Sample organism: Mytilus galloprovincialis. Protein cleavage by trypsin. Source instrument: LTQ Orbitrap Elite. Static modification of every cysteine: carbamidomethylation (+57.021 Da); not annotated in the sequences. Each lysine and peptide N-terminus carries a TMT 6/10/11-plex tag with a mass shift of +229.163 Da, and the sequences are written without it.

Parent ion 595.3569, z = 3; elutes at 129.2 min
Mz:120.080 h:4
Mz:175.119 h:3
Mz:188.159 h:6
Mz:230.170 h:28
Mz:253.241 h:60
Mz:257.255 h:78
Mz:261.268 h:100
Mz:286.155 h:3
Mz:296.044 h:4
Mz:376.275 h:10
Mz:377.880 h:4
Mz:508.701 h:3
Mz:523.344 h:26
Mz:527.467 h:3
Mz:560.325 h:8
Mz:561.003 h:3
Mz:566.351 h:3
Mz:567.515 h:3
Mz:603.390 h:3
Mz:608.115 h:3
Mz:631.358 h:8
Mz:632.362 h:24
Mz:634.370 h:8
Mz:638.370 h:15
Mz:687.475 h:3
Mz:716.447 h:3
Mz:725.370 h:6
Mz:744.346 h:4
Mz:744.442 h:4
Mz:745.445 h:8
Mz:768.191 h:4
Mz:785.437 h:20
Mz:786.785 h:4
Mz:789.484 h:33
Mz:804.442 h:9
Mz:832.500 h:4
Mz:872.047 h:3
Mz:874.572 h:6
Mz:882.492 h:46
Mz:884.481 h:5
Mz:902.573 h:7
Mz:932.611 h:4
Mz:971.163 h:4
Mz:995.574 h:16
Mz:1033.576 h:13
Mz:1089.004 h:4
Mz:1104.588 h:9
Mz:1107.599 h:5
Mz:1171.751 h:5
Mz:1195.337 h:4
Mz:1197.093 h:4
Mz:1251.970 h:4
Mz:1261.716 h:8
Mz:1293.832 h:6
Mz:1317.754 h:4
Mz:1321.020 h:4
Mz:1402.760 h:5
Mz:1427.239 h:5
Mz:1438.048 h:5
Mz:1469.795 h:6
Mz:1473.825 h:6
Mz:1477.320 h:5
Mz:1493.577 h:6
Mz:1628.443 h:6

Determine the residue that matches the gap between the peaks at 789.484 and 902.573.
A gap of 113.089 fits leucine or isoleucine (L/I), residue mass 113.084.

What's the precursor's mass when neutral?
Neutral mass = 3 × (m/z − 1.00728) = 1783.049 Da.

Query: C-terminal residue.
K = lysine.

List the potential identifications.
SKDIPFDFK (very high)

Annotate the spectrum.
{"y1": 376.28, "y2": 523.34, "y3": 638.37, "y4": 785.44, "y5": 882.49, "y6": 995.57, "b3": 789.48, "b4": 902.57, "b7": 1261.72, "b7²⁺": 631.36, "a4": 874.57, "immonium F": 120.08, "cleaved tag": 230.17}

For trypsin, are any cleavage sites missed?
After K2; 1 in total.